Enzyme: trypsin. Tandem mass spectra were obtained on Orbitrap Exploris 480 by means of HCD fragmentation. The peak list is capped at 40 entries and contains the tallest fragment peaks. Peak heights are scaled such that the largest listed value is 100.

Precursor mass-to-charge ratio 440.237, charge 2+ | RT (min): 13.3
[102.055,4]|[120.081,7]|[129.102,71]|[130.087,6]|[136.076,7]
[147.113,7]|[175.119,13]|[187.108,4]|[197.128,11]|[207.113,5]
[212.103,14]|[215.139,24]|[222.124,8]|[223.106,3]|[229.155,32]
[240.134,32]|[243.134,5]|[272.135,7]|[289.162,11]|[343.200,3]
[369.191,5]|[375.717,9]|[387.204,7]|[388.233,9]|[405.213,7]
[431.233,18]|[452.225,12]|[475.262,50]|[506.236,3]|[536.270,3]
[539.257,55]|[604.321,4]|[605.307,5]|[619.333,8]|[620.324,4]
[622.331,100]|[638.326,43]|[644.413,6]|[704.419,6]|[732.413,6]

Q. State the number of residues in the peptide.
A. Its length is 7 residues.

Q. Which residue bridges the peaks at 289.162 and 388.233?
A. The residue matching the gap of 99.071 is valine (V), residue mass 99.068.

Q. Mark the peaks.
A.
175.119,y1 +R
289.162,y2 +N
388.233,y3 +V
475.262,y4 +S
622.331,y5 +F
375.717,y6++ +K
405.213,b3 +EKF
272.135,y2-NH3
604.321,y5-H2O
605.307,y5-NH3
732.413,y6-H2O
240.134,b2-H2O
387.204,b3-H2O
102.055,a1
431.233,parent-H2O++
187.108,SV internal
120.081,imm F

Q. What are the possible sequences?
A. EKFSVNR [firm]